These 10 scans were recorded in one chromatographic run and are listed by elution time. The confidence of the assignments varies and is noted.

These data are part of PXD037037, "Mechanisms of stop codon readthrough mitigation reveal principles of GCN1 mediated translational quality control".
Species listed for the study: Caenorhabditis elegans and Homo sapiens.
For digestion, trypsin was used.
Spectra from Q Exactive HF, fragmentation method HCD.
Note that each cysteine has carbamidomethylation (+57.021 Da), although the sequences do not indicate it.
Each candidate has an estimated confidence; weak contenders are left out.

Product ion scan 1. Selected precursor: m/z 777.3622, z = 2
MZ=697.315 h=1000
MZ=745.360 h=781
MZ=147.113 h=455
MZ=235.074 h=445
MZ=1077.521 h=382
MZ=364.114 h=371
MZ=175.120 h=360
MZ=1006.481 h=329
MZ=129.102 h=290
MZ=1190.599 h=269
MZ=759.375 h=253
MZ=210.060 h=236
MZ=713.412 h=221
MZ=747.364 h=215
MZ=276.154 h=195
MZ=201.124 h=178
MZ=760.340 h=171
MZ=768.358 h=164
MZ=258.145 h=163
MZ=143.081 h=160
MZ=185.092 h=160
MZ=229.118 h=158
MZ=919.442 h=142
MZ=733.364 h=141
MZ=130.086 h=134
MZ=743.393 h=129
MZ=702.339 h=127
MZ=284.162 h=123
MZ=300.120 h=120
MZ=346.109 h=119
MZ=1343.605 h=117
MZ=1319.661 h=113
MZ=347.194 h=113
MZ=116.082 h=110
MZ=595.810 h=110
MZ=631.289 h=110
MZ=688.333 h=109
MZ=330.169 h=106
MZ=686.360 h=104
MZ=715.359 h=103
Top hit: M[+15.9949]SELASGTREEAEK - confident
Calculated monoisotopic mass: 1552.7039 Da
Error: +3.8 ppm
Matched intensity: 54%
Taxon: Caenorhabditis elegans
Precursor neutral mass: 1552.710 Da
Stretches of unproven order: M1-S2, G7-E11
Ions assigned:
- 147.113: y1
- 276.154: y2
- 347.194: y3
- 919.442: y8
- 1006.481: y9
- 1077.521: y10
- 1190.599: y11
- 595.810: y11^2
- 1319.661: y12
- 235.074: b2
- 364.114: b3
- 129.102: y1-18
- 130.086: y1-17
- 258.145: y2-18
- 330.169: y3-17
- 300.120: b3-64
- 346.109: b3-18
- 1343.605: b13-64
- 745.360: precursor-64^2
- 768.358: precursor-18^2

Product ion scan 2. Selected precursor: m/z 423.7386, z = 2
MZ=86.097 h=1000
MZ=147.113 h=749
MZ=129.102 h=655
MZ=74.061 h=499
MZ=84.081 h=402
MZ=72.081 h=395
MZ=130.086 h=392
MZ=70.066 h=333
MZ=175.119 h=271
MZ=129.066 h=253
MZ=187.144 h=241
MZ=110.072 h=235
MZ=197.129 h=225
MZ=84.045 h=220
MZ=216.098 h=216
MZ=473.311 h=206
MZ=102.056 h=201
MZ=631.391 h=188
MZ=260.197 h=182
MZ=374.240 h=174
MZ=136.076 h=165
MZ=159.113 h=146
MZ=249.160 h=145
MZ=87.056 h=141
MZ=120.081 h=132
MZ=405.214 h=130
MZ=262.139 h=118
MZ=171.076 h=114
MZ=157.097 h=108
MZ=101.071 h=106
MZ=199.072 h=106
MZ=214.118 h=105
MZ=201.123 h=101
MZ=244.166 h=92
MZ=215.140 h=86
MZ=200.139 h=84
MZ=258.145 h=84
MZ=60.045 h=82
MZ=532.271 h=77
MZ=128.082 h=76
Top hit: TNSAVNLK - confident
Calculated monoisotopic mass: 845.4607 Da
Error: +2.3 ppm
Matched intensity: 58%
Taxon: Caenorhabditis elegans
Precursor neutral mass: 845.463 Da
Stretches of unproven order: T1-N2, S3-A4
Ions assigned:
- 147.113: y1
- 260.197: y2
- 374.240: y3
- 473.311: y4
- 216.098: b2
- 129.102: y1-18
- 130.086: y1-17
- 199.072: b2-17
- 74.061: a1
- 214.118: int. VN
- 258.145: int. SAV
- 60.045: immonium S
- 72.081: immonium V
- 84.081: immonium K-17
- 86.097: immonium L/I
- 87.056: immonium N

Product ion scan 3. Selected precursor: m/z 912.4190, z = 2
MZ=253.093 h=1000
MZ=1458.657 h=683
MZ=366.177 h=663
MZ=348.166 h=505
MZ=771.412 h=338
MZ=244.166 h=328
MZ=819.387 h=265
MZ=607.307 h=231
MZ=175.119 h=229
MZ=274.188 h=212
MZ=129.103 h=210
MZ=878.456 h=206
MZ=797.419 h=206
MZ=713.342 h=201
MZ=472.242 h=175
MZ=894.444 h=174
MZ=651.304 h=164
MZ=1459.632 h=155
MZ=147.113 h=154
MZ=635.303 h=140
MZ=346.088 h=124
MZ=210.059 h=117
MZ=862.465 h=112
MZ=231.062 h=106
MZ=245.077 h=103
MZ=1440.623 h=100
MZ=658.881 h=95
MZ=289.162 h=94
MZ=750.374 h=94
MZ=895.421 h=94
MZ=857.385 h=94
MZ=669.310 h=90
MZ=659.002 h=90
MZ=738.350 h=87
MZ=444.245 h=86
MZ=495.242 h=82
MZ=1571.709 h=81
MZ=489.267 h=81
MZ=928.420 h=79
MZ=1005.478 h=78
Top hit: HDIPSTSSAASTSSSSSSK - confident
Calculated monoisotopic mass: 1822.8181 Da
Error: +2.9 ppm
Matched intensity: 47%
Taxon: Caenorhabditis elegans
Precursor neutral mass: 1822.823 Da
Stretches of unproven order: H1-D2, P4-T6, S8-A9, S11-T12
Ions assigned:
- 147.113: y1
- 495.242: y5
- 669.310: y7
- 857.385: y9
- 928.420: y10
- 1458.657: y16
- 253.093: b2
- 366.177: b3
- 651.304: b6
- 738.350: b7
- 129.103: y1-18
- 348.166: b3-18

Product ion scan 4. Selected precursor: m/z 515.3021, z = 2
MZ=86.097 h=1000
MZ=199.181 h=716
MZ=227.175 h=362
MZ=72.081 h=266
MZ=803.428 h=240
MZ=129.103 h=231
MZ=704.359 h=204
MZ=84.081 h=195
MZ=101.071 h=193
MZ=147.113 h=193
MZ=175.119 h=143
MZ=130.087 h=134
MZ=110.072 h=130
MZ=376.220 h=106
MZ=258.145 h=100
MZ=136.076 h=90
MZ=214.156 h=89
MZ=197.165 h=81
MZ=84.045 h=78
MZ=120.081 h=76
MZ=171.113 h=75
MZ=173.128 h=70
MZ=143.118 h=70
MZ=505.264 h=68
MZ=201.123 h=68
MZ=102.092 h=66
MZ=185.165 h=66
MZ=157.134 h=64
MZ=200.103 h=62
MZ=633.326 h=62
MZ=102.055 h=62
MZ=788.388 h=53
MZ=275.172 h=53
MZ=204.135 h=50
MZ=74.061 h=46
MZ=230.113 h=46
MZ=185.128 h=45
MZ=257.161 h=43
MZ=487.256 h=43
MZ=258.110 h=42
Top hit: LLVAQETQK - confident
Calculated monoisotopic mass: 1028.5866 Da
Error: +2.9 ppm
Matched intensity: 81%
Taxon: Caenorhabditis elegans
Precursor neutral mass: 1028.590 Da
Stretches of unproven order: none
Ions assigned:
- 147.113: y1
- 275.172: y2
- 376.220: y3
- 505.264: y4
- 633.326: y5
- 704.359: y6
- 803.428: y7
- 227.175: b2
- 129.103: y1-18
- 130.087: y1-17
- 257.161: y2-18
- 258.145: y2-17
- 487.256: y4-18
- 199.181: a2
- 143.118: int. VA-28
- 171.113: int. VA
- 200.103: int. AQ
- 230.113: int. TQ
- 258.110: int. QE
- 72.081: immonium V
- 74.061: immonium T
- 84.045: immonium E-18
- 84.081: immonium K-17
- 86.097: immonium L/I
- 101.071: immonium Q
- 102.055: immonium E

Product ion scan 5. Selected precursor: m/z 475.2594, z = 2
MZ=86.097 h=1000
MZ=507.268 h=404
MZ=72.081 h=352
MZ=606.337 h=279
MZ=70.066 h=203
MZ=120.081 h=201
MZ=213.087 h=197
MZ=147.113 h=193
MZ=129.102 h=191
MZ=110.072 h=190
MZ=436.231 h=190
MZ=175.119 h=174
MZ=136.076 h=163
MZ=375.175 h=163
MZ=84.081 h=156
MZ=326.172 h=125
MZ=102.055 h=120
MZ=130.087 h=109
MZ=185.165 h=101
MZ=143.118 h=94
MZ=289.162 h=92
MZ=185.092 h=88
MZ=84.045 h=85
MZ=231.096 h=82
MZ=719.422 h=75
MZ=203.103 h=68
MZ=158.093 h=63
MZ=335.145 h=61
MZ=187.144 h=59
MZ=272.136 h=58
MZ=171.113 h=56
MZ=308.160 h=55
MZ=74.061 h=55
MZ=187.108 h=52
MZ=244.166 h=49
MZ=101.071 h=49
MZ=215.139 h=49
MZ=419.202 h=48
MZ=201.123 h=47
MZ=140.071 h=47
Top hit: ETIVAFGGR - confident
Calculated monoisotopic mass: 948.5029 Da
Error: +1.4 ppm
Matched intensity: 67%
Taxon: Caenorhabditis elegans
Precursor neutral mass: 948.504 Da
Stretches of unproven order: E1-T2
Ions assigned:
- 175.119: y1
- 289.162: y3
- 436.231: y4
- 507.268: y5
- 606.337: y6
- 719.422: y7
- 231.096: b2
- 158.093: y1-17
- 272.136: y3-17
- 419.202: y4-17
- 213.087: b2-18
- 326.172: b3-18
- 102.055: a1
- 203.103: a2
- 143.118: int. VA-28
- 171.113: int. VA
- 187.144: int. TI-28
- 215.139: int. TI
- 72.081: immonium V
- 74.061: immonium T
- 84.045: immonium E-18
- 86.097: immonium L/I
- 120.081: immonium F

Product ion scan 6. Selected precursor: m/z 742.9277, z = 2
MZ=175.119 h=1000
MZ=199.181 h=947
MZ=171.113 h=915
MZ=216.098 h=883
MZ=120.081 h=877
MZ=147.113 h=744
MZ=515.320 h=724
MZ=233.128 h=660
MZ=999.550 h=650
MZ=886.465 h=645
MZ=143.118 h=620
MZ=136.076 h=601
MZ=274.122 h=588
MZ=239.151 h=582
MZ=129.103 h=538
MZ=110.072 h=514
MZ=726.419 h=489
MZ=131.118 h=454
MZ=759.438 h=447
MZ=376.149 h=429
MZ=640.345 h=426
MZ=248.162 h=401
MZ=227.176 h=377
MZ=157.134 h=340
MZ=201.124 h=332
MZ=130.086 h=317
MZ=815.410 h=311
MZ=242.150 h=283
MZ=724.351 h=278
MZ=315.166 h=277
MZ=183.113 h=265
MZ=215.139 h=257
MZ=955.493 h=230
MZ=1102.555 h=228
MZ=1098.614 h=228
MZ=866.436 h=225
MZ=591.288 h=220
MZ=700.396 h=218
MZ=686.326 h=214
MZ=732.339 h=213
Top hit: VRIELDQETLLR - possible
Precursor neutral mass: 1483.841 Da
Ions assigned:
- 175.119: y1
- 759.438: y6
- 726.419: b6
- 239.151: b2-17

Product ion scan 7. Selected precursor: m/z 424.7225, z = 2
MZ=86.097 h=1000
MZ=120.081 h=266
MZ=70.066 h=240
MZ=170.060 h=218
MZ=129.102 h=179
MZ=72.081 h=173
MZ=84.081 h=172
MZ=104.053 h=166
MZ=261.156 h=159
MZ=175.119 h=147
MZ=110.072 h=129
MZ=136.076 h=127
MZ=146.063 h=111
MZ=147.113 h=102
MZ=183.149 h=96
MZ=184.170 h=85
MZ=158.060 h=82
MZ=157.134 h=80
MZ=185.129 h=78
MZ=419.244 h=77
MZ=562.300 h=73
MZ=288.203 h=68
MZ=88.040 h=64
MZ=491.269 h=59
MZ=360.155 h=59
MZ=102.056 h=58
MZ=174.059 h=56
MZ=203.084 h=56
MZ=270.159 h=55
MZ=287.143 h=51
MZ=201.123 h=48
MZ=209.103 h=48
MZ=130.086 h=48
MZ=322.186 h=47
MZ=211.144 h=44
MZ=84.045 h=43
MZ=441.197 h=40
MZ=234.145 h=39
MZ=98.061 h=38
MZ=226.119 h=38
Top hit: [+42.0106]-MLAMVNK - confident
Calculated monoisotopic mass: 847.4296 Da
Error: +1.0 ppm
Matched intensity: 54%
Taxon: Caenorhabditis elegans
Precursor neutral mass: 847.430 Da
Stretches of unproven order: M4-V5
Ions assigned:
- 147.113: y1
- 261.156: y2
- 491.269: y4
- 562.300: y5
- 174.059: b1
- 287.143: b2
- 129.102: y1-18
- 130.086: y1-17
- 146.063: a1
- 157.134: int. LA-28
- 185.129: int. LA
- 203.084: int. AM
- 72.081: immonium V
- 84.081: immonium K-17
- 86.097: immonium L/I
- 104.053: immonium M

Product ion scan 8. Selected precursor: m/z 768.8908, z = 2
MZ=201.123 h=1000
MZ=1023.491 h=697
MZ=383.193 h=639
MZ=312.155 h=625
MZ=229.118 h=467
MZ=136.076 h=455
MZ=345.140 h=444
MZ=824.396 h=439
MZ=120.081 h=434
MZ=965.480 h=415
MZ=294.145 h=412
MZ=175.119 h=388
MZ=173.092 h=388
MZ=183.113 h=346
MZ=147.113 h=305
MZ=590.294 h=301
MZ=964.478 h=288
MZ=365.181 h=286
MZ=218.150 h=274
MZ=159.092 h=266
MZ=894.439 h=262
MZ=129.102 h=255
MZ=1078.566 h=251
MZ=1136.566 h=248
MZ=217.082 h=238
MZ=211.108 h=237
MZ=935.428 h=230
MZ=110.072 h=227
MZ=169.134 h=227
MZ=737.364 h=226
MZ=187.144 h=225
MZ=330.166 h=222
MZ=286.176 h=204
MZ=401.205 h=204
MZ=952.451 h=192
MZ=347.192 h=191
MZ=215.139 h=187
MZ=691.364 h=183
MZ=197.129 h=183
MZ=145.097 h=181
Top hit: EVTALAQSFGWEAK - confident
Calculated monoisotopic mass: 1535.7620 Da
Error: +3.3 ppm
Matched intensity: 62%
Taxon: Caenorhabditis elegans
Precursor neutral mass: 1535.767 Da
Stretches of unproven order: E1-V2, G10-W11
Ions assigned:
- 147.113: y1
- 218.150: y2
- 347.192: y3
- 590.294: y5
- 737.364: y6
- 824.396: y7
- 952.451: y8
- 1023.491: y9
- 1136.566: y10
- 229.118: b2
- 330.166: b3
- 401.205: b4
- 129.102: y1-18
- 935.428: y8-17
- 211.108: b2-18
- 312.155: b3-18
- 383.193: b4-18
- 201.123: a2
- 145.097: int. TA-28
- 173.092: int. TA
- 286.176: int. TAL
- 120.081: immonium F
- 159.092: immonium W

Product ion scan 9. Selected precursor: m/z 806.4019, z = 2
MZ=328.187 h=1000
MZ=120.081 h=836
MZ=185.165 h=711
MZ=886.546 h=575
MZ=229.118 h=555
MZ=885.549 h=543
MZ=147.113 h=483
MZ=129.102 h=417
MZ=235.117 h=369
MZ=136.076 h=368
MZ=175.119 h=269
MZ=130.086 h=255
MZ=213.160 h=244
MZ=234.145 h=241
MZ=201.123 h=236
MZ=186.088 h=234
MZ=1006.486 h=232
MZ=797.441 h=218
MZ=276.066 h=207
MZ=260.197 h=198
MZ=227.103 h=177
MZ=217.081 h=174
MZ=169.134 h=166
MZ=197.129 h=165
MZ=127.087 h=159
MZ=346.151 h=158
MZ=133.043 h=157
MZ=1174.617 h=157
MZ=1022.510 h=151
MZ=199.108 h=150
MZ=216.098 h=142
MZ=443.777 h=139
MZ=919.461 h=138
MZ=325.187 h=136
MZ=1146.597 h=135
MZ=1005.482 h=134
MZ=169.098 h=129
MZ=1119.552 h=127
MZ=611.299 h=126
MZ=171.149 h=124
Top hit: VIDFDGFEENVISK - probable
Calculated monoisotopic mass: 1610.7828 Da
Error: +4.0 ppm
Matched intensity: 40%
Taxon: Caenorhabditis elegans
Precursor neutral mass: 1610.789 Da
Stretches of unproven order: V1-I2, F4-D5, G6-I12
Ions assigned:
- 147.113: y1
- 234.145: y2
- 1022.510: y9
- 213.160: b2
- 328.187: b3
- 129.102: y1-18
- 130.086: y1-17
- 1005.482: y9-17
- 185.165: a2
- 120.081: immonium F

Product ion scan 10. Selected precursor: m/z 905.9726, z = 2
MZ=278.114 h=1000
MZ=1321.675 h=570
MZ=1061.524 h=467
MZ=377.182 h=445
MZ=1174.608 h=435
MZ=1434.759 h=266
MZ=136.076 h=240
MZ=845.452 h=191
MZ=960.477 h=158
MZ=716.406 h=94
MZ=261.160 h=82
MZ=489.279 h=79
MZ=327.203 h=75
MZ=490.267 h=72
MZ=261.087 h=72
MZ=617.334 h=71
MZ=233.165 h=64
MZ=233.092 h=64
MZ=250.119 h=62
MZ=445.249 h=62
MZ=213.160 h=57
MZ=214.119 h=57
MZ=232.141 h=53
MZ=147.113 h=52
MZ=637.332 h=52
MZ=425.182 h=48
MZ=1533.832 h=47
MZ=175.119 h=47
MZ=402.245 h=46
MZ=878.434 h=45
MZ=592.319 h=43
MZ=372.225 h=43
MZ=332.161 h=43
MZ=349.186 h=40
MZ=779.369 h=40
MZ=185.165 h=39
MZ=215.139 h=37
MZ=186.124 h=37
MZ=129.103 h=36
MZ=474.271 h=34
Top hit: YNVLFITDEVQSGLGR - confident
Calculated monoisotopic mass: 1809.9261 Da
Error: +2.5 ppm
Matched intensity: 91%
Taxon: Caenorhabditis elegans
Precursor neutral mass: 1809.931 Da
Stretches of unproven order: Y1-N2, G13-L14
Ions assigned:
- 175.119: y1
- 232.141: y2
- 402.245: y4
- 489.279: y5
- 617.334: y6
- 716.406: y7
- 845.452: y8
- 960.477: y9
- 1061.524: y10
- 1174.608: y11
- 1321.675: y12
- 1434.759: y13
- 1533.832: y14
- 278.114: b2
- 377.182: b3
- 490.267: b4
- 637.332: b5
- 261.087: b2-17
- 250.119: a2
- 349.186: a3
- 185.165: int. VL-28
- 186.124: int. NV-28
- 213.160: int. VL
- 214.119: int. NV
- 215.139: int. IT
- 233.165: int. LF-28
- 261.160: int. LF
- 327.203: int. NVL
- 474.271: int. NVLF
- 136.076: immonium Y